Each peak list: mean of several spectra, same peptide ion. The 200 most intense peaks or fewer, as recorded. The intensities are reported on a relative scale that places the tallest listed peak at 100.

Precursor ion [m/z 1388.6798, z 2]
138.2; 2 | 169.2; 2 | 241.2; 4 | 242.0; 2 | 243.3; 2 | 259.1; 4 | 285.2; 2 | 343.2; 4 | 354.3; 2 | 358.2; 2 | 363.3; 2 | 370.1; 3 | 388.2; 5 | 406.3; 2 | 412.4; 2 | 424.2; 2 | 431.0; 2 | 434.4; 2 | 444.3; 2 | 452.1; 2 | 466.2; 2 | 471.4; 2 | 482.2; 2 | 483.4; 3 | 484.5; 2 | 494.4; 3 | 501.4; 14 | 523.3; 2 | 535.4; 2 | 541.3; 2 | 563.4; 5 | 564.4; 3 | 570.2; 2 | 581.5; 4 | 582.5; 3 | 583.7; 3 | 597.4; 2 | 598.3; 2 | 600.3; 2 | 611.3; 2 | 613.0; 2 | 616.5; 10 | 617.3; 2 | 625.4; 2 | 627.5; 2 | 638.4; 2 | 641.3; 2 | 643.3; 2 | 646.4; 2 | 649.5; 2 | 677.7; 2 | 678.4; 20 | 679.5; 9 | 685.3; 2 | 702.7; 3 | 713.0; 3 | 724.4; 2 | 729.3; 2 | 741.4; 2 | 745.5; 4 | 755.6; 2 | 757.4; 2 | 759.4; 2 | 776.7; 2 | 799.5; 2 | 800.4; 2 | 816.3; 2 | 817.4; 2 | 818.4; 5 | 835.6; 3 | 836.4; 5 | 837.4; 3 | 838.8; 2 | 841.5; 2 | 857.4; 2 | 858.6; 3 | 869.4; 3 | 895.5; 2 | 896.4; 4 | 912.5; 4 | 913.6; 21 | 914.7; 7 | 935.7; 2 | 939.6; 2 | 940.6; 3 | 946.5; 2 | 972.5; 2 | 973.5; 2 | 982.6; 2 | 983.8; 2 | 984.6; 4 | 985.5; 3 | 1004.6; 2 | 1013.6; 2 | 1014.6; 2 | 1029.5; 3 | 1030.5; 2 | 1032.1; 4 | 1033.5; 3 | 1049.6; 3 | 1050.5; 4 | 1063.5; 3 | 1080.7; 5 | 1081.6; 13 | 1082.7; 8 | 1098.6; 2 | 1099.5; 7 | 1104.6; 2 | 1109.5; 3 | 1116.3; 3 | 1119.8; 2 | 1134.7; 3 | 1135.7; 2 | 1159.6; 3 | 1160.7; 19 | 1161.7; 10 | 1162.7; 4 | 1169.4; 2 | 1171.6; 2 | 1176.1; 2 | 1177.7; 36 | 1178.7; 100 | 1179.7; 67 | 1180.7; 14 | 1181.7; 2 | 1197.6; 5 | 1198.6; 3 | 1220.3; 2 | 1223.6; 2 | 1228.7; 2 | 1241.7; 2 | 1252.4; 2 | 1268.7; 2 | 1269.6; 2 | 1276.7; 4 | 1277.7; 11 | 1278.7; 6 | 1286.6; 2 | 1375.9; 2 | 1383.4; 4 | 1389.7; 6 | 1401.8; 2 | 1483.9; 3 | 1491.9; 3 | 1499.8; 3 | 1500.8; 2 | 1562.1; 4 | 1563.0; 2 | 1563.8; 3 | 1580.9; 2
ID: VIEEEEENGSVANVVPPAPAEN[+0.9840]GTPVK
Estimated confidence: secure, 99%
PTMs: deamidation on N22
Annotated peaks:
- 343.2: y3 +PVK
- 444.3: y4 +T
- 501.4: y5 +G
- 616.5: y6 +N[+0.9840]
- 745.5: y7 +E
- 913.6: y9 +PA
- 984.6: y10 +A
- 1081.6: y11 +P
- 1178.7: y12 +P
- 1277.7: y13 +V
- 471.4: b4
- 729.3: b6 +EE
- 858.6: b7 +E
- 972.5: b8 +N
- 1029.5: b9 +G
- 1499.8: b14
- 483.4: y5-H2O
- 799.5: y8-NH3
- 895.5: y9-H2O
- 896.4: y9-NH3
- 1160.7: y12-H2O
- 1098.6: b10-H2O
- 1099.5: b10-NH3
- 1197.6: b11-H2O
- 1268.7: b12-H2O
- 617.3: y6 isotope
- 914.7: y9 isotope
- 973.5: b8 isotope
- 985.5: y10 isotope
- 1030.5: b9 isotope
- 1082.7: y11 isotope
- 1179.7: y12 isotope
- 1278.7: y13 isotope
- 1500.8: b14 isotope

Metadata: Material from Zea mays was analysed. Precursors were fragmented using HCD. Fragment m/z values are accurate only to about 0.5.